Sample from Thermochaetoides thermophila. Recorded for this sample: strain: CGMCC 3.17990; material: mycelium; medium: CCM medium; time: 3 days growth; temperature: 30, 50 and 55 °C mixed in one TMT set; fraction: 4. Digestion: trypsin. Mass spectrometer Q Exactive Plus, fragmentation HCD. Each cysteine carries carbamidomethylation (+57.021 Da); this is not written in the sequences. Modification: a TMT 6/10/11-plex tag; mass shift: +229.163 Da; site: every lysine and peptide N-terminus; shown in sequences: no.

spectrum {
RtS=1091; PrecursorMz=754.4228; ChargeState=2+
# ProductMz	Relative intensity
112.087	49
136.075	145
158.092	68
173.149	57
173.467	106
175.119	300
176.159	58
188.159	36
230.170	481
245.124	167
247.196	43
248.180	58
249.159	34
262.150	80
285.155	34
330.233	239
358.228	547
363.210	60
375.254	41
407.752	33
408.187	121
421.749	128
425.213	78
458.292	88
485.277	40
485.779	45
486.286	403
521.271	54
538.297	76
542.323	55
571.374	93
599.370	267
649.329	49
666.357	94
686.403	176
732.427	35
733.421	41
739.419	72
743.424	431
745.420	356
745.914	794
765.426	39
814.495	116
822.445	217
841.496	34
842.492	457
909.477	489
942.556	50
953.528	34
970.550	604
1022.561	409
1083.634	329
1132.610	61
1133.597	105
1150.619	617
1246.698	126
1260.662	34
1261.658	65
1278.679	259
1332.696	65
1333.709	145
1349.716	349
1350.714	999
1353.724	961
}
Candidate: QQLSGVQLYSR - 0.99
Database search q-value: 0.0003; Protein's organism: Chaetomium thermophilum; Precursor neutral mass: 1506.831 Da; Residues the ladder does not order: none
What each peak is: imm R-17 112.087 | imm Y 136.075 | y1-17 158.092 | y1 175.119 | tag ion 230.170 | y2-17 245.124 | y2 262.150 | int. GVQ 285.155 | a1 330.233 | b1 358.228 | y3-17 408.187 | y3 425.213 | a2 458.292 | b2 486.286 | y4-17 521.271 | y4 538.297 | a3 571.374 | b3 599.370 | y5-17 649.329 | y5 666.357 | b4 686.403 | b5 743.424 | precursor-18(2+) 745.420 | precursor-17(2+) 745.914 | y6 765.426 | a6 814.495 | y7 822.445 | b6 842.492 | y8 909.477 | a7 942.556 | b7-17 953.528 | b7 970.550 | y9 1022.561 | b8 1083.634 | y10-18 1132.610 | y10-17 1133.597 | y10 1150.619 | b9 1246.698